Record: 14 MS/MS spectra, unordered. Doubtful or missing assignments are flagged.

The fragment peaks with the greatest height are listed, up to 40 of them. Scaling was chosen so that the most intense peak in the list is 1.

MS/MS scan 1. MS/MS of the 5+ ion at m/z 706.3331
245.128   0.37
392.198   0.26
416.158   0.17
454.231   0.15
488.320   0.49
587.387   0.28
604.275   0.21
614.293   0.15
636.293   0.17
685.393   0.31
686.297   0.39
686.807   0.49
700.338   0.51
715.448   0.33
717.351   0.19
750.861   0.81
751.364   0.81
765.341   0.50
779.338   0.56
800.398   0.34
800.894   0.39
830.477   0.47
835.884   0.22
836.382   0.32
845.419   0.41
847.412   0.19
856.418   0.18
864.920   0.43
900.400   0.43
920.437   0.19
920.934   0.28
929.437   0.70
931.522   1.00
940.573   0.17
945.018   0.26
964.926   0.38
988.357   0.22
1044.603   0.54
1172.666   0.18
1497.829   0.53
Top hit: not identified

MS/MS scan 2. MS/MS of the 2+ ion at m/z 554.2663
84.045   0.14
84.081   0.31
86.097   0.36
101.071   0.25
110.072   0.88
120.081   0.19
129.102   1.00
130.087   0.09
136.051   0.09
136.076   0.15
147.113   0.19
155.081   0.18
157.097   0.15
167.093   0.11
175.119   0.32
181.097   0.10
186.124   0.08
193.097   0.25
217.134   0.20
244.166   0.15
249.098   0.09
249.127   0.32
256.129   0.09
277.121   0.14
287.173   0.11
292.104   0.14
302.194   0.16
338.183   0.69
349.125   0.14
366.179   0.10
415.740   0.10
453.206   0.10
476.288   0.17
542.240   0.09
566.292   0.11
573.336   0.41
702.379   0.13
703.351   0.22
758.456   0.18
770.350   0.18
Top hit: M(diox)LQHIDYR - fairly confident
Assigned peaks:
84.045   0.14 <Q-17 immonium>
84.081   0.31 <?>
86.097   0.36 <L/I immonium>
101.071   0.25 <Q immonium>
110.072   0.88 <H immonium>
120.081   0.19 <?>
129.102   1.00 <?>
130.087   0.09 <?>
136.051   0.09 <?>
136.076   0.15 <Y immonium>
147.113   0.19 <?>
155.081   0.18 <?>
157.097   0.15 <?>
167.093   0.11 <?>
175.119   0.32 <y(1)>
181.097   0.10 <?>
186.124   0.08 <?>
193.097   0.25 <?>
217.134   0.20 <?>
244.166   0.15 <?>
249.098   0.09 <?>
249.127   0.32 <a(2)>
256.129   0.09 <?>
277.121   0.14 <b(2)>
287.173   0.11 <?>
292.104   0.14 <?>
302.194   0.16 <?>
338.183   0.69 <y(2)>
349.125   0.14 <?>
366.179   0.10 <internal HID>
415.740   0.10 <?>
453.206   0.10 <y(3)>
476.288   0.17 <?>
542.240   0.09 <b(4)>
566.292   0.11 <y(4)>
573.336   0.41 <?>
702.379   0.13 <?>
703.351   0.22 <y(5)>
758.456   0.18 <?>
770.350   0.18 <b(6)>

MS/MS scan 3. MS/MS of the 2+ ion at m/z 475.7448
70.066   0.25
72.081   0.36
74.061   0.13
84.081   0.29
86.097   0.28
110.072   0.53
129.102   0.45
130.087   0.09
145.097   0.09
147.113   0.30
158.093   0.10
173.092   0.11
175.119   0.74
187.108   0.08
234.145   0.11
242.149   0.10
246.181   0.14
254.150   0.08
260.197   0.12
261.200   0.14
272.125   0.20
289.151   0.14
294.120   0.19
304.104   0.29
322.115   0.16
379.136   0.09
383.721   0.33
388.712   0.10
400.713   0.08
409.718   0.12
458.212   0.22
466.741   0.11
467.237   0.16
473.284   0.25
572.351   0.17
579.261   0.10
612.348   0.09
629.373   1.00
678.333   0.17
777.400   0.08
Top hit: D(-h2o)SHGVAQVR - tentative; or DS(-h2o)HGVAQVR - doubtful
Assigned peaks (first sequence):
70.066   0.25 <?>
72.081   0.36 <V immonium>
74.061   0.13 <?>
84.081   0.29 <?>
86.097   0.28 <?>
110.072   0.53 <H immonium>
129.102   0.45 <?>
130.087   0.09 <?>
145.097   0.09 <?>
147.113   0.30 <?>
158.093   0.10 <y(1)-17>
173.092   0.11 <?>
175.119   0.74 <y(1)>
187.108   0.08 <?>
234.145   0.11 <?>
242.149   0.10 <?>
246.181   0.14 <?>
254.150   0.08 <?>
260.197   0.12 <?>
261.200   0.14 <?>
272.125   0.20 <?>
289.151   0.14 <?>
294.120   0.19 <a(3)>
304.104   0.29 <b(3)-18>
322.115   0.16 <b(3)>
379.136   0.09 <b(4)>
383.721   0.33 <y(7)^2>
388.712   0.10 <?>
400.713   0.08 <?>
409.718   0.12 <?>
458.212   0.22 <?>
466.741   0.11 <precursor-18^2>
467.237   0.16 <?>
473.284   0.25 <y(4)>
572.351   0.17 <y(5)>
579.261   0.10 <?>
612.348   0.09 <y(6)-17>
629.373   1.00 <y(6)>
678.333   0.17 <?>
777.400   0.08 <?>

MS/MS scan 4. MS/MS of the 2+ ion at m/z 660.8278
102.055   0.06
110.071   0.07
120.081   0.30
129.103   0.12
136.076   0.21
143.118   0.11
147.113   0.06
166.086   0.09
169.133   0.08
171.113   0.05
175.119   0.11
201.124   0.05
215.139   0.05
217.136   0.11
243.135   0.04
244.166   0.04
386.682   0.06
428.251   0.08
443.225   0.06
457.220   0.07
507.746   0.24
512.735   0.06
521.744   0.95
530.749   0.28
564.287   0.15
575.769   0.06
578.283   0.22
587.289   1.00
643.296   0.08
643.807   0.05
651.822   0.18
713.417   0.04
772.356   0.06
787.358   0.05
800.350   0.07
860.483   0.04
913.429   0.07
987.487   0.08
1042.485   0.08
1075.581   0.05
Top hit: GLYSIEVLELF and a potassium ion in place of a proton (+37.956 Da), position not fixed by the fragments - leaning
Assigned peaks:
102.055   0.06 <E immonium>
110.071   0.07 <?>
120.081   0.30 <F immonium>
129.103   0.12 <?>
136.076   0.21 <Y immonium>
143.118   0.11 <a(2)>
147.113   0.06 <?>
166.086   0.09 <y(1)>
169.133   0.08 <?>
171.113   0.05 <b(2)>
175.119   0.11 <?>
201.124   0.05 <?>
215.139   0.05 <?>
217.136   0.11 <?>
243.135   0.04 <?>
244.166   0.04 <?>
386.682   0.06 <?>
428.251   0.08 <?>
443.225   0.06 <?>
457.220   0.07 <?>
507.746   0.24 <?>
512.735   0.06 <?>
521.744   0.95 <?>
530.749   0.28 <?>
564.287   0.15 <?>
575.769   0.06 <?>
578.283   0.22 <?>
587.289   1.00 <?>
643.296   0.08 <?>
643.807   0.05 <?>
651.822   0.18 <precursor-18^2>
713.417   0.04 <?>
772.356   0.06 <?>
787.358   0.05 <y(6)>
800.350   0.07 <b(7)>
860.483   0.04 <?>
913.429   0.07 <b(8)>
987.487   0.08 <y(8)>
1042.485   0.08 <b(9)>
1075.581   0.05 <?>

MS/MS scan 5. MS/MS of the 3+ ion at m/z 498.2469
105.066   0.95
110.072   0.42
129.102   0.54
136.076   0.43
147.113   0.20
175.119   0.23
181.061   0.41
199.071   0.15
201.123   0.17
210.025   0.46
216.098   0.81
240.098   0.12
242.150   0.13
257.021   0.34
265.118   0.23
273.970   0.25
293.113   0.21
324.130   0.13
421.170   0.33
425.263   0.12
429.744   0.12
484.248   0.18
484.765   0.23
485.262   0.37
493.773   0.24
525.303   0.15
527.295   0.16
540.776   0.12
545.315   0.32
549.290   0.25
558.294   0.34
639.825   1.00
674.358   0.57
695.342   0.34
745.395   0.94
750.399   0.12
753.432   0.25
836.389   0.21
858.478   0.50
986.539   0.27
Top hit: no peptide assigned

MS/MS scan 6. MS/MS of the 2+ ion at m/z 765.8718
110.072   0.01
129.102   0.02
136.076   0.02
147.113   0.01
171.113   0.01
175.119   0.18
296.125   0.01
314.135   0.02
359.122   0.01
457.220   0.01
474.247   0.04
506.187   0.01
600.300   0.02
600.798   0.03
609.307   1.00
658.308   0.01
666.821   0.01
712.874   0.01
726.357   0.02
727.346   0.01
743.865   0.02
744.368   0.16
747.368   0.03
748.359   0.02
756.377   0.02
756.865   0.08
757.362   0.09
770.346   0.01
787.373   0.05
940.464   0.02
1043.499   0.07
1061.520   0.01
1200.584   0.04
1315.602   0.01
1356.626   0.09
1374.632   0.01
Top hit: PTDPYGRPPPYDR - fairly confident
Assigned peaks:
110.072   0.01 <?>
129.102   0.02 <?>
136.076   0.02 <Y immonium>
147.113   0.01 <?>
171.113   0.01 <a(2)>
175.119   0.18 <y(1)>
296.125   0.01 <b(3)-18>
314.135   0.02 <b(3)>
359.122   0.01 <?>
457.220   0.01 <?>
474.247   0.04 <internal PYGR>
506.187   0.01 <?>
600.300   0.02 <y(10)-18^2>
600.798   0.03 <y(10)-17^2>
609.307   1.00 <y(10)^2>
658.308   0.01 <y(11)-17^2>
666.821   0.01 <y(11)^2>
712.874   0.01 <?>
726.357   0.02 <y(6)-18>
727.346   0.01 <y(6)-17>
743.865   0.02 <?>
744.368   0.16 <y(6)>
747.368   0.03 <?>
748.359   0.02 <?>
756.377   0.02 <?>
756.865   0.08 <precursor-18^2>
757.362   0.09 <precursor-17^2>
770.346   0.01 <b(7)-17>
787.373   0.05 <b(7)>
940.464   0.02 <y(8)-17>
1043.499   0.07 <?>
1061.520   0.01 <?>
1200.584   0.04 <y(10)-17>
1315.602   0.01 <y(11)-17>
1356.626   0.09 <b(12)>
1374.632   0.01 <?>

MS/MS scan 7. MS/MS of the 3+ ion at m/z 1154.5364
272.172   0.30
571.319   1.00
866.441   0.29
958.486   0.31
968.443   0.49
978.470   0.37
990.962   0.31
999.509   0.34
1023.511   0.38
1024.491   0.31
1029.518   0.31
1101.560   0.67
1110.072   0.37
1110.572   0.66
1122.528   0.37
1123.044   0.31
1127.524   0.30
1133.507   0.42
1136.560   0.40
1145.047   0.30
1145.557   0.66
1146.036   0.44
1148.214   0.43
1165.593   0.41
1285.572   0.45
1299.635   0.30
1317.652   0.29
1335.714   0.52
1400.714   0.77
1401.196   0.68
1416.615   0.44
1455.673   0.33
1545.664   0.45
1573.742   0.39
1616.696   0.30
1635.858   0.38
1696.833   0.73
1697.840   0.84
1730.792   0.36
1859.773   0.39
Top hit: KRPN(deam)LFASDMQSLIENAEMSTESYDQGKDR - tentative; or KRPNLFASDMQ(deam)SLIENAEMSTESYDQGKDR - doubtful
Assigned peaks (first sequence):
272.172   0.30 <?>
571.319   1.00 <?>
866.441   0.29 <b(15)^2>
958.486   0.31 <?>
968.443   0.49 <y(8)>
978.470   0.37 <?>
990.962   0.31 <?>
999.509   0.34 <?>
1023.511   0.38 <b(18)^2>
1024.491   0.31 <?>
1029.518   0.31 <?>
1101.560   0.67 <?>
1110.072   0.37 <?>
1110.572   0.66 <?>
1122.528   0.37 <?>
1123.044   0.31 <?>
1127.524   0.30 <?>
1133.507   0.42 <?>
1136.560   0.40 <?>
1145.047   0.30 <?>
1145.557   0.66 <?>
1146.036   0.44 <?>
1148.214   0.43 <?>
1165.593   0.41 <?>
1285.572   0.45 <y(11)>
1299.635   0.30 <?>
1317.652   0.29 <?>
1335.714   0.52 <?>
1400.714   0.77 <?>
1401.196   0.68 <?>
1416.615   0.44 <y(12)>
1455.673   0.33 <?>
1545.664   0.45 <y(13)>
1573.742   0.39 <?>
1616.696   0.30 <y(14)>
1635.858   0.38 <?>
1696.833   0.73 <?>
1697.840   0.84 <?>
1730.792   0.36 <?>
1859.773   0.39 <y(16)>

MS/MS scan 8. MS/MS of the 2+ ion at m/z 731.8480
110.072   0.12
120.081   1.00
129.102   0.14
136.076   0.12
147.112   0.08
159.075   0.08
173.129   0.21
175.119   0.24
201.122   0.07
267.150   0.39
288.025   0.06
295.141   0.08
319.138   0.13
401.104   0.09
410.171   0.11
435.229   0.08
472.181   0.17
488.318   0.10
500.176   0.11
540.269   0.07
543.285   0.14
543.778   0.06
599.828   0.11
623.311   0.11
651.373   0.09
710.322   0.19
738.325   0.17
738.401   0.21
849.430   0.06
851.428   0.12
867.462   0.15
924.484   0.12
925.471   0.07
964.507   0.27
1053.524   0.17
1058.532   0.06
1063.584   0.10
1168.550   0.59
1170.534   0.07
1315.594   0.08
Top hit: FFDE(cam)ESYSLLR - leaning; or FFDEE(cam)SYSLLR - doubtful
Assigned peaks (first sequence):
110.072   0.12 <?>
120.081   1.00 <F immonium>
129.102   0.14 <?>
136.076   0.12 <Y immonium>
147.112   0.08 <?>
159.075   0.08 <?>
173.129   0.21 <internal SL-28>
175.119   0.24 <y(1)>
201.122   0.07 <internal SL>
267.150   0.39 <a(2)>
288.025   0.06 <?>
295.141   0.08 <b(2)>
319.138   0.13 <?>
401.104   0.09 <?>
410.171   0.11 <b(3)>
435.229   0.08 <?>
472.181   0.17 <?>
488.318   0.10 <y(4)>
500.176   0.11 <?>
540.269   0.07 <?>
543.285   0.14 <?>
543.778   0.06 <?>
599.828   0.11 <?>
623.311   0.11 <?>
651.373   0.09 <y(5)>
710.322   0.19 <?>
738.325   0.17 <?>
738.401   0.21 <y(6)>
849.430   0.06 <y(7)-18>
851.428   0.12 <?>
867.462   0.15 <y(7)>
924.484   0.12 <?>
925.471   0.07 <?>
964.507   0.27 <?>
1053.524   0.17 <y(8)>
1058.532   0.06 <?>
1063.584   0.10 <?>
1168.550   0.59 <y(9)>
1170.534   0.07 <?>
1315.594   0.08 <y(10)>

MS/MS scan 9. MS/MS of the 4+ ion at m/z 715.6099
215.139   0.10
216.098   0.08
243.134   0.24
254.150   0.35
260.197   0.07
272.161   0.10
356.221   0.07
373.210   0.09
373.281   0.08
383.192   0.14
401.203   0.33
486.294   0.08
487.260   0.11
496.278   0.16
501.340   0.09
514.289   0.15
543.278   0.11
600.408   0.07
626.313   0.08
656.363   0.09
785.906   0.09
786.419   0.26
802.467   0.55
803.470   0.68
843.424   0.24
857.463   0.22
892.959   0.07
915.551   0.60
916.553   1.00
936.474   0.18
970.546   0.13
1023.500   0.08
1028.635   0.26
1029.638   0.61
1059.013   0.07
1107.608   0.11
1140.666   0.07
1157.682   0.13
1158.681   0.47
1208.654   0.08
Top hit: unassigned

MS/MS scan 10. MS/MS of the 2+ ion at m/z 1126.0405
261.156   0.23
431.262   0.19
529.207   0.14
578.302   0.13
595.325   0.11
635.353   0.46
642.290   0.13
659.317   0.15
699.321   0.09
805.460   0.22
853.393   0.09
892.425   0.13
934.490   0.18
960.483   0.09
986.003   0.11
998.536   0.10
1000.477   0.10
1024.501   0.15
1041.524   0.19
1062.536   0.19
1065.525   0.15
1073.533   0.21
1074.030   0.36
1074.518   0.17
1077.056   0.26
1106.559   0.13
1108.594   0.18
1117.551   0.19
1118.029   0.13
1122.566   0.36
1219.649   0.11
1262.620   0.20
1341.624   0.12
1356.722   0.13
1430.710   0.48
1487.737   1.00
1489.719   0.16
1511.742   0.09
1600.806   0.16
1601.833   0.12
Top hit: unassigned

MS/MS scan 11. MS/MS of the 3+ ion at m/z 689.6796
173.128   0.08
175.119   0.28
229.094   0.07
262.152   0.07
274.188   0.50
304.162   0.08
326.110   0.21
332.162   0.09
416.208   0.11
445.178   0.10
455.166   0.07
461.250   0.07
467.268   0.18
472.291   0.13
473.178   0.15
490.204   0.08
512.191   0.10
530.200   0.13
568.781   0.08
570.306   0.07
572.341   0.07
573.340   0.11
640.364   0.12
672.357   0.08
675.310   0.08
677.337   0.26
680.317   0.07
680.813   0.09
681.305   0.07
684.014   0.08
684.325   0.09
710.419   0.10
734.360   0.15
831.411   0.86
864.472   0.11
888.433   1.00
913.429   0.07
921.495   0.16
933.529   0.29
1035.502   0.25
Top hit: KLSSWDQAETPGH(cam)TPSLR - doubtful
Assigned peaks:
173.128   0.08 <?>
175.119   0.28 <y(1)>
229.094   0.07 <?>
262.152   0.07 <?>
274.188   0.50 <?>
304.162   0.08 <?>
326.110   0.21 <?>
332.162   0.09 <?>
416.208   0.11 <?>
445.178   0.10 <?>
455.166   0.07 <?>
461.250   0.07 <y(8)^2>
467.268   0.18 <?>
472.291   0.13 <y(4)>
473.178   0.15 <?>
490.204   0.08 <?>
512.191   0.10 <?>
530.200   0.13 <?>
568.781   0.08 <?>
570.306   0.07 <?>
572.341   0.07 <?>
573.340   0.11 <y(5)>
640.364   0.12 <?>
672.357   0.08 <?>
675.310   0.08 <?>
677.337   0.26 <?>
680.317   0.07 <?>
680.813   0.09 <?>
681.305   0.07 <?>
684.014   0.08 <precursor-17^3>
684.325   0.09 <?>
710.419   0.10 <?>
734.360   0.15 <?>
831.411   0.86 <?>
864.472   0.11 <?>
888.433   1.00 <?>
913.429   0.07 <y(16)^2>
921.495   0.16 <y(8)>
933.529   0.29 <?>
1035.502   0.25 <?>

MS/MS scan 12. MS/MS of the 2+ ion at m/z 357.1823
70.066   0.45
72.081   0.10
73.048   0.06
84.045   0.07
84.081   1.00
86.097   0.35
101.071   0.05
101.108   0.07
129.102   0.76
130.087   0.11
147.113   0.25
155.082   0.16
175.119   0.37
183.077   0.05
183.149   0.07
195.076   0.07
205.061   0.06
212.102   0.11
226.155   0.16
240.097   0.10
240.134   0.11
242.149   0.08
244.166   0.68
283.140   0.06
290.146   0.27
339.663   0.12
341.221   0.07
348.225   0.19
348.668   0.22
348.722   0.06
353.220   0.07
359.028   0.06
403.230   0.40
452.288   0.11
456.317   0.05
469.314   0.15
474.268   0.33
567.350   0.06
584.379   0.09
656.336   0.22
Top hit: GQ(-nh3)AALDR - leaning
Assigned peaks:
70.066   0.45 <?>
72.081   0.10 <?>
73.048   0.06 <?>
84.045   0.07 <?>
84.081   1.00 <?>
86.097   0.35 <L/I immonium>
101.071   0.05 <?>
101.108   0.07 <?>
129.102   0.76 <?>
130.087   0.11 <?>
147.113   0.25 <?>
155.082   0.16 <?>
175.119   0.37 <y(1)>
183.077   0.05 <?>
183.149   0.07 <?>
195.076   0.07 <?>
205.061   0.06 <?>
212.102   0.11 <a(3)>
226.155   0.16 <?>
240.097   0.10 <b(3)>
240.134   0.11 <?>
242.149   0.08 <?>
244.166   0.68 <?>
283.140   0.06 <?>
290.146   0.27 <y(2)>
339.663   0.12 <?>
341.221   0.07 <?>
348.225   0.19 <?>
348.668   0.22 <precursor-17^2>
348.722   0.06 <?>
353.220   0.07 <?>
359.028   0.06 <?>
403.230   0.40 <y(3)>
452.288   0.11 <?>
456.317   0.05 <?>
469.314   0.15 <?>
474.268   0.33 <y(4)>
567.350   0.06 <?>
584.379   0.09 <?>
656.336   0.22 <y(6)>

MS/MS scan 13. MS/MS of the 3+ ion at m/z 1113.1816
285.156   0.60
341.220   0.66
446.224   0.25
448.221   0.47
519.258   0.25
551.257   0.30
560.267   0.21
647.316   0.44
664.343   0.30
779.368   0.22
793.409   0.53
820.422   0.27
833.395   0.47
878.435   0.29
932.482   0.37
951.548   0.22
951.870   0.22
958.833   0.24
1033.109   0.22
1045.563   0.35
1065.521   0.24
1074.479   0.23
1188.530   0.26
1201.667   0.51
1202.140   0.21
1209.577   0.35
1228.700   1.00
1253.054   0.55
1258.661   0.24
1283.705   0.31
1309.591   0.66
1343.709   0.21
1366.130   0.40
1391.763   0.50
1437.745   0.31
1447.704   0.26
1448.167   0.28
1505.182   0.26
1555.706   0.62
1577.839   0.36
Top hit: NITDYLIEEVSAEEEELLGSSGGAPPEEPPK, carrying a potassium ion in place of a proton (+37.956 Da) at an undetermined site - tentative
Assigned peaks:
285.156   0.60 <?>
341.220   0.66 <y(3)>
446.224   0.25 <?>
448.221   0.47 <?>
519.258   0.25 <?>
551.257   0.30 <?>
560.267   0.21 <?>
647.316   0.44 <?>
664.343   0.30 <?>
779.368   0.22 <?>
793.409   0.53 <y(7)>
820.422   0.27 <?>
833.395   0.47 <?>
878.435   0.29 <?>
932.482   0.37 <?>
951.548   0.22 <?>
951.870   0.22 <?>
958.833   0.24 <?>
1033.109   0.22 <?>
1045.563   0.35 <?>
1065.521   0.24 <y(11)>
1074.479   0.23 <y(21)^2>
1188.530   0.26 <y(23)^2>
1201.667   0.51 <?>
1202.140   0.21 <?>
1209.577   0.35 <y(13)>
1228.700   1.00 <?>
1253.054   0.55 <y(24)^2>
1258.661   0.24 <?>
1283.705   0.31 <?>
1309.591   0.66 <y(25)^2>
1343.709   0.21 <?>
1366.130   0.40 <y(26)^2>
1391.763   0.50 <?>
1437.745   0.31 <?>
1447.704   0.26 <?>
1448.167   0.28 <?>
1505.182   0.26 <y(28)^2>
1555.706   0.62 <y(29)^2>
1577.839   0.36 <?>

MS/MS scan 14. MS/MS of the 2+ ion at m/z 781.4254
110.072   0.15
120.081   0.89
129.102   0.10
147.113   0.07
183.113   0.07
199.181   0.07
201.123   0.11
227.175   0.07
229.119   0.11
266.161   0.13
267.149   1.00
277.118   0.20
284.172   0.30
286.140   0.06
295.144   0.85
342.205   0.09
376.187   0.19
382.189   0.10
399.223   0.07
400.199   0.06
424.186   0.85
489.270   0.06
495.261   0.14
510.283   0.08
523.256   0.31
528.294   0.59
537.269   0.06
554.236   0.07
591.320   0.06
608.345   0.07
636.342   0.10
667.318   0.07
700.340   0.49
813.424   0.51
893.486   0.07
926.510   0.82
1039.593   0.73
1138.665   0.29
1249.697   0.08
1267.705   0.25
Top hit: FFEVILID(cam)PFHK - fairly confident
Assigned peaks:
110.072   0.15 <H immonium>
120.081   0.89 <F immonium>
129.102   0.10 <y(1)-18>
147.113   0.07 <y(1)>
183.113   0.07 <?>
199.181   0.07 <internal IL-28>
201.123   0.11 <internal EV-28>
227.175   0.07 <internal IL>
229.119   0.11 <internal EV>
266.161   0.13 <y(2)-18>
267.149   1.00 <a(2)>
277.118   0.20 <internal FE>
284.172   0.30 <y(2)>
286.140   0.06 <internal ID(cam)>
295.144   0.85 <b(2)>
342.205   0.09 <internal EVI>
376.187   0.19 <internal FEV>
382.189   0.10 <internal PFH>
399.223   0.07 <internal LID(cam)>
400.199   0.06 <?>
424.186   0.85 <b(3)>
489.270   0.06 <internal FEVI>
495.261   0.14 <a(4)>
510.283   0.08 <y(4)-18>
523.256   0.31 <b(4)>
528.294   0.59 <y(4)>
537.269   0.06 <?>
554.236   0.07 <internal D(cam)PFH>
591.320   0.06 <?>
608.345   0.07 <a(5)>
636.342   0.10 <b(5)>
667.318   0.07 <?>
700.340   0.49 <y(5)>
813.424   0.51 <y(6)>
893.486   0.07 <?>
926.510   0.82 <y(7)>
1039.593   0.73 <y(8)>
1138.665   0.29 <y(9)>
1249.697   0.08 <y(10)-18>
1267.705   0.25 <y(10)>

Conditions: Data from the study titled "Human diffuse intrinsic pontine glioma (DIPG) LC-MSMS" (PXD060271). Source species: Homo sapiens. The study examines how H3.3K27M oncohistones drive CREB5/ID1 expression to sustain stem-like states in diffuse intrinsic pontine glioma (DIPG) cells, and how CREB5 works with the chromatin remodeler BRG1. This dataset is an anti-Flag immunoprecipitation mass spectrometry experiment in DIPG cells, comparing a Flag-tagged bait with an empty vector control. The protease here was trypsin. Acquisition details: instrument Q Exactive HF, fragmentation HCD.